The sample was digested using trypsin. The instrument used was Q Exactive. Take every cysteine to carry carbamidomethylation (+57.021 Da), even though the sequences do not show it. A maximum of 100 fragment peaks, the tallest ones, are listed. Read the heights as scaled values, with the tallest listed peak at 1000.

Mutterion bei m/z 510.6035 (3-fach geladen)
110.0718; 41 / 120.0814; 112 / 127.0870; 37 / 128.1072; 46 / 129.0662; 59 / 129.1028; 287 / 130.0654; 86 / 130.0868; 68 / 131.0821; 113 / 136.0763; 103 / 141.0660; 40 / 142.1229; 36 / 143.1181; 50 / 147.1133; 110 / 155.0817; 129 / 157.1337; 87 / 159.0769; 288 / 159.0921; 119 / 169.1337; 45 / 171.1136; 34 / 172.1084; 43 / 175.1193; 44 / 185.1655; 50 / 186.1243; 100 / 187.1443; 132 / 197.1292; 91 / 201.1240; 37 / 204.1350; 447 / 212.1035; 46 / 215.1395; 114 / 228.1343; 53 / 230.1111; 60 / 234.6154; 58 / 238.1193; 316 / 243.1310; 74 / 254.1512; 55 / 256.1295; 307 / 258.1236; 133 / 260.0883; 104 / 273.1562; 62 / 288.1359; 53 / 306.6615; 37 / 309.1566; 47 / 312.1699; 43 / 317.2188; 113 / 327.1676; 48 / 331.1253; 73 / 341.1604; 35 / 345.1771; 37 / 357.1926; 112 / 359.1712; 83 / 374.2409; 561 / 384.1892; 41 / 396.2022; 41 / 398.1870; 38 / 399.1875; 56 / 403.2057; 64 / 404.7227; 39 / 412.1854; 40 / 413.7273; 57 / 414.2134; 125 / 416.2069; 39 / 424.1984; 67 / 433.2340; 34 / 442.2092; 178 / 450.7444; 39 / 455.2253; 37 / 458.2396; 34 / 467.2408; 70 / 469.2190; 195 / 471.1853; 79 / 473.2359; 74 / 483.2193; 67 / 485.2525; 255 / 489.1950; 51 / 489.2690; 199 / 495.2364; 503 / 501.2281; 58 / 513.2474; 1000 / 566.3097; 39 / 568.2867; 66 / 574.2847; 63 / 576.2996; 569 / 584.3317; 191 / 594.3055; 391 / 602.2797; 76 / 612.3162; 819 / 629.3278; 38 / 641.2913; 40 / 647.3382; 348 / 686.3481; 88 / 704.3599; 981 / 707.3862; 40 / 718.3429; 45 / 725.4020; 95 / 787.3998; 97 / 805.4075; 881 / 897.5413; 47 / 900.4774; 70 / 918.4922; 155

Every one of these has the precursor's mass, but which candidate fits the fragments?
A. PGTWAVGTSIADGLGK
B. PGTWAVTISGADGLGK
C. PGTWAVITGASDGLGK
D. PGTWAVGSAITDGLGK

Chosen: C (PGTWAVITGASDGLGK).

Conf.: secure
Marked peaks: 147.11 (y(1)); 204.14 (y(2)); 317.22 (y(3)); 374.24 (y(4)); 489.27 (y(5)); 576.30 (y(6)); 647.34 (y(7)); 704.36 (y(8)); 805.41 (y(9)); 403.21 (y(9)++); 918.49 (y(10)); 155.08 (b(2)); 256.13 (b(3)); 442.21 (b(4)); 513.25 (b(5)); 612.32 (b(6)); 725.40 (b(7)); 129.10 (y(1)-H2O); 130.09 (y(1)-NH3); 186.12 (y(2)-H2O); 629.33 (y(7)-H2O); 686.35 (y(8)-H2O); 787.40 (y(9)-H2O); 900.48 (y(10)-H2O); 450.74 (y(10)-H2O++); 238.12 (b(3)-H2O); 424.20 (b(4)-H2O); 495.24 (b(5)-H2O); 594.31 (b(6)-H2O); 707.39 (b(7)-H2O); 127.09 (a(2)); 228.13 (a(3)); 414.21 (a(4)); 485.25 (a(5)); 129.07 (internal GA); 131.08 (internal GT-CO); 141.07 (internal GT-H2O); 143.12 (internal AV-CO); 159.08 (internal GT); 171.11 (internal AV); 187.14 (internal IT-CO); 197.13 (internal IT-H2O); 215.14 (internal IT); 258.12 (internal WA); 260.09 (internal SDG); 288.14 (internal TW); 331.13 (internal GASD); 341.16 (internal TWA-H2O); 357.19 (internal WAV); 359.17 (internal TWA); 458.24 (internal TWAV); 159.09 (imm W)